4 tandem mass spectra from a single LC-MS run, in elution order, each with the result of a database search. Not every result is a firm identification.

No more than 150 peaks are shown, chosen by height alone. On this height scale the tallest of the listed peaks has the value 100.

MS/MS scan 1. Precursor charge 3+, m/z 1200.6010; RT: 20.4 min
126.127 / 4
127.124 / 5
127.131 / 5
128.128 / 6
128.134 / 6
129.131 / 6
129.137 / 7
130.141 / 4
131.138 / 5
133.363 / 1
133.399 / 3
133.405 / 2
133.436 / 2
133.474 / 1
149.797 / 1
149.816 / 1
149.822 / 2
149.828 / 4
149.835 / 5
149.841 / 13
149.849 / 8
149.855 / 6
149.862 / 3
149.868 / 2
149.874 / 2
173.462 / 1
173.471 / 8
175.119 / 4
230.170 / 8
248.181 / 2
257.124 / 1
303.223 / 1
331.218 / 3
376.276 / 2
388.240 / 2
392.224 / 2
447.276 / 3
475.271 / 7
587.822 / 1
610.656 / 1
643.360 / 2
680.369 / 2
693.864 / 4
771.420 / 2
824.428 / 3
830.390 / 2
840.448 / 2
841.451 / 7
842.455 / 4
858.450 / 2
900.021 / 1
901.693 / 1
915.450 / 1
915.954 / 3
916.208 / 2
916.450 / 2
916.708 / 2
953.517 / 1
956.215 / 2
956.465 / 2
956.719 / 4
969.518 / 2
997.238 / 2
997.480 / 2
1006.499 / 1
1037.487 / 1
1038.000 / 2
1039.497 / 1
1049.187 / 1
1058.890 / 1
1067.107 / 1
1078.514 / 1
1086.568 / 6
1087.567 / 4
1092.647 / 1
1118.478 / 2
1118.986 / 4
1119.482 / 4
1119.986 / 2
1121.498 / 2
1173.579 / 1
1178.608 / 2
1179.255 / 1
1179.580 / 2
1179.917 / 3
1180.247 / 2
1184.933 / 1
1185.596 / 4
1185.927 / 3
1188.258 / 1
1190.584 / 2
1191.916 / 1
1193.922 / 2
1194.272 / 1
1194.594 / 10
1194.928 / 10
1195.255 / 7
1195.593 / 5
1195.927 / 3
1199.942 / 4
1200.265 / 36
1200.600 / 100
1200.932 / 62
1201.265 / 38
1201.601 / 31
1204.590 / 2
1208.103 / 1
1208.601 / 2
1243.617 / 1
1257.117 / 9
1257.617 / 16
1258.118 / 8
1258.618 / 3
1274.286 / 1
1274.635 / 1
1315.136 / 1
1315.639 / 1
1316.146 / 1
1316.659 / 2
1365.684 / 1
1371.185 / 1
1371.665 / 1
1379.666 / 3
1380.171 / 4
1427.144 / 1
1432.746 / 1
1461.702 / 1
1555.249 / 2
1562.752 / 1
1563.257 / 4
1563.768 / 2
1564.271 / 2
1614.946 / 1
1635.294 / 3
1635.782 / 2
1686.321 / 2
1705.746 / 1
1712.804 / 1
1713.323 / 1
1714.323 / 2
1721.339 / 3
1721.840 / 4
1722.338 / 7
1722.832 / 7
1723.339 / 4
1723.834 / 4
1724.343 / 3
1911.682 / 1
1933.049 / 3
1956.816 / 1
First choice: [+229.1629]-TGSPAQSIDSGRPSFGQQQQQSQQPGPQSSLR as its M+1 isotope
Conf.: 80%
Close rivals: [+229.1629]-TGSPAQSIDSGRPSFGQQQQQSQ[+0.9840]QPGPQSSLR, 5%
Marked peaks, taking the likeliest candidate: 1200.600 precursor+++ 13C, 1200.932 precursor+++ 13C2, 1201.265 precursor+++ 13C3, 1200.265 precursor+++, 1257.617 y23++ 13C, 1194.928 precursor-NH3+++ 13C, 1194.594 precursor-NH3+++, 1257.117 y23++, 1258.118 y23++ 13C2, 230.170 whole tag, 841.451 y8, 1195.255 precursor-NH3+++ 13C2, 475.271 b3, 129.137 tag reporter, 128.128 tag reporter, 128.134 tag reporter, 129.131 tag reporter, 1086.568 b9, 1195.593 precursor-NH3+++ 13C3, 127.124 tag reporter, 127.131 tag reporter, 131.138 tag reporter, 175.119 y1, 130.141 tag reporter, 1087.567 b9 13C, 1563.257 y29++ 13C, 842.455 y8 13C, 126.127 tag reporter, 1380.171 b24++ 13C, 693.864 b12++, 1258.618 y23++ 13C3, 447.276 a3, 824.428 y8-NH3, 331.218 b1, 1379.666 b24++, 771.420 b6, 643.360 b5, 388.240 b2, 1564.271 y29++ 13C3, 1204.590 y22-H2O++, 969.518 y9, 840.448 b7-H2O, 858.450 b7, 1563.768 y29++ 13C2, 1208.601 b21++ 13C, 1194.272 precursor-H2O+++, 1006.499 y18-NH3++, 303.223 a1, 1562.752 y29++, 1208.103 b21++, 1173.579 b10, 953.517 b8-H2O

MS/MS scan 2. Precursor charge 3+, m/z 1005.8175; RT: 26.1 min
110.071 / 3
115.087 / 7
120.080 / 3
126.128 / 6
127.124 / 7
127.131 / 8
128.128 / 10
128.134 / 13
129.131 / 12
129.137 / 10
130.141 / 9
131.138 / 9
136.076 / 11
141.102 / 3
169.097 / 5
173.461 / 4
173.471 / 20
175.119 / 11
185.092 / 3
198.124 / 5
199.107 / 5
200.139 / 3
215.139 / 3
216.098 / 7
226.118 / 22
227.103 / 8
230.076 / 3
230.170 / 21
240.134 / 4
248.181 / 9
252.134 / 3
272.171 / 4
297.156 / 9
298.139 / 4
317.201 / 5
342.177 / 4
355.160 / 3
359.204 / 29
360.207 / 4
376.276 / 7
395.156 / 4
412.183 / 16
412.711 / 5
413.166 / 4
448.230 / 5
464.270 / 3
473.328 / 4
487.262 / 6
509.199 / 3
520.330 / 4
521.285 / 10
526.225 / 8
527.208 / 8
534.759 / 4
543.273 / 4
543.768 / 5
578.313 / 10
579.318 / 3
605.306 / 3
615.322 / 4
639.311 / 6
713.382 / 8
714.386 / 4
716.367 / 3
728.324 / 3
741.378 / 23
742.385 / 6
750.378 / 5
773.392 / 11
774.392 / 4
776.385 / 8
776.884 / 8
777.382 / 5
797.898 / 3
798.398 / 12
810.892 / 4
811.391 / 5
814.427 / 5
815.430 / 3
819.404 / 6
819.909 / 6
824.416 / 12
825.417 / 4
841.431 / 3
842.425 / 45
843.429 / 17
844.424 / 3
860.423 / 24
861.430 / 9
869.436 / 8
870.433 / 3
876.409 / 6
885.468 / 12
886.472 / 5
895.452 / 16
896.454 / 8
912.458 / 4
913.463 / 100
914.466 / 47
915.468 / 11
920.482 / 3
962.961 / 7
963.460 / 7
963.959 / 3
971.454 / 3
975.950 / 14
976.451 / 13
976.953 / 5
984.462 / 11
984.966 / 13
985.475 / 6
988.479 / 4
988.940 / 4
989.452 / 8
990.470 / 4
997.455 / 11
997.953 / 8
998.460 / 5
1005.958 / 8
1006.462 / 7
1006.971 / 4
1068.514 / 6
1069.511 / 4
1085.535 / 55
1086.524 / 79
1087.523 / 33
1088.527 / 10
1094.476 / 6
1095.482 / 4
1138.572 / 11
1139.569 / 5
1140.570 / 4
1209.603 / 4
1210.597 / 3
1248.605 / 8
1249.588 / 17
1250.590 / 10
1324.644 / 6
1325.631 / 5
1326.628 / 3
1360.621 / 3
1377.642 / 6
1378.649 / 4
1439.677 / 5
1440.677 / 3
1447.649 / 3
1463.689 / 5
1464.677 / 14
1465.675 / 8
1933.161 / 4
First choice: [+229.1629]-SFGGYTAPQADNLSQ[+0.9840]YPQSGTQQPSR
Conf.: 70%
Close rivals: [+229.1629]-SFGGYTAPQADNLSQYPQ[+0.9840]SGTQQPSR, 20%
Marked peaks, taking the likeliest candidate: 913.463 b7, 1085.535 y10, 914.466 b7 13C, 842.425 b6, 359.204 y3, 860.423 y8, 741.378 b5, 226.118 int(PQ), 230.170 whole tag, 843.429 b6 13C, 412.183 int(PQAD), 895.452 b7-H2O, 1464.677 y13, 128.134 tag reporter, 824.416 b6-H2O, 885.468 a7, 129.131 tag reporter, 136.076 immonium Y, 773.392 y7, 175.119 y1, 915.468 b7 13C2, 1138.572 b9, 129.137 tag reporter, 578.313 b4, 128.128 tag reporter, 130.141 tag reporter, 297.156 int(APQ), 131.138 tag reporter, 861.430 y8 13C, 1248.605 y11, 526.225 int(PQADN), 896.454 b7-H2O 13C, 713.382 a5, 127.131 tag reporter, 1465.675 y13 13C, 127.124 tag reporter, 216.098 int(QS), 487.262 y4, 1377.642 y12, 639.311 int(PQADNL), 742.385 b5 13C, 1068.514 y10-NH3, 126.128 tag reporter, 1324.644 b11, 169.097 int(AP), 1139.569 b9 13C, 198.124 int(PQ-CO), 814.427 a6, 886.472 a7 13C, 317.201 b1, 825.417 b6-H2O 13C, 360.207 y3 13C, 1378.649 y12 13C, 1209.603 b10, 774.392 y7 13C, 714.386 a5 13C, 543.273 y10++, 988.479 y9, 615.322 y5, 342.177 y3-NH3, 1069.511 y10-NH3 13C, 534.759 y10-NH3++, 1140.570 b9 13C2, 971.454 y9-NH3, 1447.649 y13-NH3, 579.318 b4 13C, 185.092 int(PS), 1360.621 y12-NH3, 716.367 y6, 464.270 b2, 815.430 a6 13C, 230.076 int(DN), 141.102 int(AP-CO), 120.080 immonium F, 1210.597 b10 13C

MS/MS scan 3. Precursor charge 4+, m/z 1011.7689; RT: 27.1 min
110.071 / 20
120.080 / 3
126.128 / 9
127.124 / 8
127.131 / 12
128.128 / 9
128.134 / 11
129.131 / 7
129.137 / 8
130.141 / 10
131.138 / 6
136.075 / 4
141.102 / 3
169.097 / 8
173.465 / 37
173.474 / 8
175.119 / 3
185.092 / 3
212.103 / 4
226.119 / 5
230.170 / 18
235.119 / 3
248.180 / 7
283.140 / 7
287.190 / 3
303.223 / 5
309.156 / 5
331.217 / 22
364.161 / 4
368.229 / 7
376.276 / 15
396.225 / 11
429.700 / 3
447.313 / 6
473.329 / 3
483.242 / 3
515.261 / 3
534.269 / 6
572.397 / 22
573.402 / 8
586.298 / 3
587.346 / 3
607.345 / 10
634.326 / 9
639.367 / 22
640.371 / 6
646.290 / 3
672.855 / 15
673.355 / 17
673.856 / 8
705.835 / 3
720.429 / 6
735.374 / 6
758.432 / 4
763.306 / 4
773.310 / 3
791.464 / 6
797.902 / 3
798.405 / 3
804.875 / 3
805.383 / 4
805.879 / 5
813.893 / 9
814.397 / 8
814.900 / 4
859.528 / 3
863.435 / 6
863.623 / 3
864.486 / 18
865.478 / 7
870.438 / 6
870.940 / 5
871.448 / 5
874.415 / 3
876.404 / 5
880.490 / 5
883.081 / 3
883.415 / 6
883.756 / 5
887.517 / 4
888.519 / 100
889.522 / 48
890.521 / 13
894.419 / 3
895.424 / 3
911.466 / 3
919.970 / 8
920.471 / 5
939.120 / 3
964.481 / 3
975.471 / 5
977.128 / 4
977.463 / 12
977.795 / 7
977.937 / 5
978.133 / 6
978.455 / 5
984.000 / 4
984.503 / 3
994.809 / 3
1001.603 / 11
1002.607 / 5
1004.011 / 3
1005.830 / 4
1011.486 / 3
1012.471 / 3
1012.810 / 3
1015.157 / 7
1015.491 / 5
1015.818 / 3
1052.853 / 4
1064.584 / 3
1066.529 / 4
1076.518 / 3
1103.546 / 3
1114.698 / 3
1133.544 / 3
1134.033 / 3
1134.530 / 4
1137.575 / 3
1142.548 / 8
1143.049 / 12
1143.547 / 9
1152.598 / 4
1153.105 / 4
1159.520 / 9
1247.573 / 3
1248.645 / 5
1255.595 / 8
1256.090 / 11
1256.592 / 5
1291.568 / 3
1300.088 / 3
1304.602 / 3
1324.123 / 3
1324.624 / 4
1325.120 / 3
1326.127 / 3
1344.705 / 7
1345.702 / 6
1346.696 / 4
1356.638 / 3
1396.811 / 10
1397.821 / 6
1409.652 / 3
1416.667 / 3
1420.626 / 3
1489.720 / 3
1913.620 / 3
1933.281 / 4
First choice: [+229.1629]-TPPNPQPANNNDHLVQSDDPEHPANLIPALC[+57.0215]AK[+229.1629] as its M+1 isotope
Conf.: 90%
Marked peaks: 888.519 y6, 889.522 y6 13C, 331.217 b1, 639.367 b4, 110.071 immonium H, 230.170 whole tag, 864.486 b6, 376.276 y1, 890.521 y6 13C2, 977.463 b25+++ 13C, 127.131 tag reporter, 1143.049 b19++ 13C, 396.225 int(PANL), 1256.090 b21++ 13C, 1001.603 y7, 128.134 tag reporter, 130.141 tag reporter, 607.345 y3, 1396.811 y11, 128.128 tag reporter, 126.128 tag reporter, 813.893 b13++, 1143.547 b19++ 13C2, 1255.595 b21++, 1142.548 b19++, 127.124 tag reporter, 129.137 tag reporter, 919.970 b15++, 814.397 b13++ 13C, 169.097 int(PA), 977.795 b25+++ 13C2, 283.140 int(PAN), 129.131 tag reporter, 978.133 b25+++ 13C3, 131.138 tag reporter, 720.429 y4, 640.371 b4 13C, 870.438 b14++, 534.269 int(PPNPQ), 883.415 b22+++ 13C, 447.313 y2, 791.464 y5, 1397.821 y11 13C, 1002.607 y7 13C, 309.156 int(PPN), 303.223 a1, 871.448 b14++ 13C2, 870.940 b14++ 13C, 920.471 b15++ 13C, 880.490 y14++, 805.879 b13-NH3++ 13C, 1256.592 b21++ 13C2, 226.119 int(PQ), 883.756 b22+++ 13C2, 364.161 int(PEH), 984.000 b16++, 1152.598 y19++, 814.900 b13++ 13C2, 1324.624 b22++ 13C, 1153.105 y19++ 13C, 977.128 b25+++, 805.383 b13-NH3++, 212.103 int(PN), 235.119 int(HP), 1324.123 b22++, 1489.720 b12, 1133.544 b19-H2O++, 1114.698 y8, 141.102 int(PA-CO), 883.081 b22+++, 984.503 b16++ 13C, 1076.518 b18-NH3++, 911.466 b15-NH3++, 1325.120 b22++ 13C2, 939.120 b24+++

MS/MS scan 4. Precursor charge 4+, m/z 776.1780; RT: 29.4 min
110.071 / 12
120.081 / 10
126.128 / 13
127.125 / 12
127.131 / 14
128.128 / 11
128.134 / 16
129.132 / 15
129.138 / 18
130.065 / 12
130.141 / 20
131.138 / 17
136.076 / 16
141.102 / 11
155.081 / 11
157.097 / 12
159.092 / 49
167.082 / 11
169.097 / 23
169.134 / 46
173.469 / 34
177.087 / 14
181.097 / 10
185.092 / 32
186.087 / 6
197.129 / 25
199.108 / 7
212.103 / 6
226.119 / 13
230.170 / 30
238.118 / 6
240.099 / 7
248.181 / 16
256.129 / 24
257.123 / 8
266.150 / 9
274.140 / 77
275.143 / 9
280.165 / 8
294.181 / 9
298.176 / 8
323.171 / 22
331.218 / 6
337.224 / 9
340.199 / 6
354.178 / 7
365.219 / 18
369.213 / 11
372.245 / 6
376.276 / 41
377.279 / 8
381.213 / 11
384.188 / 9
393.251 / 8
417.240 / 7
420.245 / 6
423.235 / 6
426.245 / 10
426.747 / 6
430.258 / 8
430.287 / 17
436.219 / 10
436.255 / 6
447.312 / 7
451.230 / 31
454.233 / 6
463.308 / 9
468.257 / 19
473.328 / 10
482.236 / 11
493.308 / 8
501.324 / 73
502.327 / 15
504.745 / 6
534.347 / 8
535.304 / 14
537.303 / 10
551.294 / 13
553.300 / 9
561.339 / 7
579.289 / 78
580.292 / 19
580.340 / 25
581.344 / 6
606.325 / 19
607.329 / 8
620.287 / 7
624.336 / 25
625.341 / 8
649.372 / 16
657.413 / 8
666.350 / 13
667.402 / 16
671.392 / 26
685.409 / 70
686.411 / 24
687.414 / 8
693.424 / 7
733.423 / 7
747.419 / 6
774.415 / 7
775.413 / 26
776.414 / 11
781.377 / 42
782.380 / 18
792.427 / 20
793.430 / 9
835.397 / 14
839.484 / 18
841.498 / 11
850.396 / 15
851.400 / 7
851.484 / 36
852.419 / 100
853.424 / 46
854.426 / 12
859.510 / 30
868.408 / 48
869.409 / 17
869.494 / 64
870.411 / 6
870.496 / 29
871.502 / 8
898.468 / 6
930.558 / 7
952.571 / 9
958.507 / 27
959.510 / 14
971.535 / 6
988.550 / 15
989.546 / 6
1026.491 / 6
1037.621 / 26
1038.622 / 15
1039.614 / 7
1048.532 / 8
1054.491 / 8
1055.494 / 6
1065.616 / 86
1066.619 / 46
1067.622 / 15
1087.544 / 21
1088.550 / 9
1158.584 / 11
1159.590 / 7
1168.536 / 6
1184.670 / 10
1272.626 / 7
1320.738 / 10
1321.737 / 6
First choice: [+229.1629]-TVAPSPSPVPGTPTVAPAPVPVPPQQQPSA as its M+1 isotope
Conf.: 90%
Marked peaks: 852.419 y8, 1065.616 b9, 579.289 int(PPQQQ), 274.140 y3, 501.324 b3, 685.409 b5, 869.494 b7, 1066.619 b9 13C, 853.424 y8 13C, 851.484 b7-H2O, 451.230 int(PPQQ), 230.170 whole tag, 870.496 b7 13C, 1037.621 a9, 686.411 b5 13C, 256.129 y3-H2O, 323.171 int(PPQ), 130.141 tag reporter, 580.292 int(PPQQQ) 13C, 365.219 int(PAPV), 129.138 tag reporter, 131.138 tag reporter, 430.287 b2, 128.134 tag reporter, 667.402 b5-H2O, 502.327 b3 13C, 1038.622 a9 13C, 129.132 tag reporter, 1067.622 b9 13C2, 127.131 tag reporter, 177.087 y2, 835.397 y8-NH3, 126.128 tag reporter, 127.125 tag reporter, 854.426 y8 13C2, 841.498 a7, 128.128 tag reporter, 369.213 int(PTVA), 381.213 int(PSPV), 482.236 int(PQQQ), 1320.738 b12, 537.303 int(PTVAPA), 473.328 a3, 553.300 int(PGTPTV), 294.181 int(PVP), 266.150 int(PAP), 384.188 y4-H2O, 275.143 y3 13C, 657.413 a5, 280.165 int(PTV-H2O), 871.502 b7 13C2, 393.251 int(PVPV), 298.176 int(PTV), 687.414 b5 13C2, 561.339 int(PAPVPV), 354.178 int(PQQ), 331.218 b1, 1321.737 b12 13C, 454.233 int(PGTPT)

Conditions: Origin (species): Thermochaetoides thermophila. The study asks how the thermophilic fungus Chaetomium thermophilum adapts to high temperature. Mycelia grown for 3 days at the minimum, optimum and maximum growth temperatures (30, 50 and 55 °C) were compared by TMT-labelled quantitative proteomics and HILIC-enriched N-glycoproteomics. Peptides were generated by digestion with trypsin. Instrument: Q Exactive Plus, HCD.